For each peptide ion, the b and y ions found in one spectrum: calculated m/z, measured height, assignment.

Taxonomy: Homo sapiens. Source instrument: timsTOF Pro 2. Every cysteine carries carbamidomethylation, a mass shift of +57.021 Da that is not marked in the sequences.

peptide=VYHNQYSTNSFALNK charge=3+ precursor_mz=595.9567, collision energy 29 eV
Mz = 261.1557, I = 6288, id = y2;
Mz = 321.6534, I = 4716, id = b5++;
Mz = 374.2398, I = 5283, id = y3;
Mz = 400.1979, I = 4018, id = b3;
Mz = 403.1850, I = 9345, id = b6++;
Mz = 445.2769, I = 4279, id = y4;
Mz = 514.2408, I = 7118, id = b4;
Mz = 592.3453, I = 5546, id = y5;
Mz = 597.7623, I = 7465, id = b10++;
Mz = 642.2994, I = 4716, id = b5;
Mz = 679.3774, I = 9999, id = y6;
Mz = 793.4203, I = 5283, id = y7;
Mz = 805.3628, I = 3056, id = b6;
Mz = 843.8972, I = 6113, id = y14++;
Mz = 892.3948, I = 6201, id = b7;
Mz = 894.4680, I = 5327, id = y8;
Mz = 981.5000, I = 5722, id = y9;
Mz = 993.4424, I = 6943, id = b8;
Mz = 1144.5634, I = 3274, id = y10;
Mz = 1194.5175, I = 4191, id = b10

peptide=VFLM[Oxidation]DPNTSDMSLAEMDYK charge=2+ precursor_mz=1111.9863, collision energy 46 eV
Mz = 310.1761, I = 9999, id = y2;
Mz = 360.2282, I = 3225, id = b3;
Mz = 425.2031, I = 6064, id = y3;
Mz = 556.2436, I = 7226, id = y4;
Mz = 622.2905, I = 8319, id = b5;
Mz = 756.3232, I = 6386, id = y6;
Mz = 956.4393, I = 9159, id = y8

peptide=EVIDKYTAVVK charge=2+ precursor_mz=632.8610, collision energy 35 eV
Mz = 246.1812, I = 5829, id = y2;
Mz = 342.2024, I = 9862, id = b3;
Mz = 345.2496, I = 5380, id = y3;
Mz = 416.2867, I = 6860, id = y4;
Mz = 457.2293, I = 8158, id = b4;
Mz = 585.3243, I = 9237, id = b5;
Mz = 680.3978, I = 6904, id = y6;
Mz = 748.3876, I = 6454, id = b6;
Mz = 808.4927, I = 7577, id = y7;
Mz = 920.4724, I = 6410, id = b8;
Mz = 923.5197, I = 9999, id = y8;
Mz = 1019.5408, I = 5517, id = b9;
Mz = 1036.6038, I = 4619, id = y9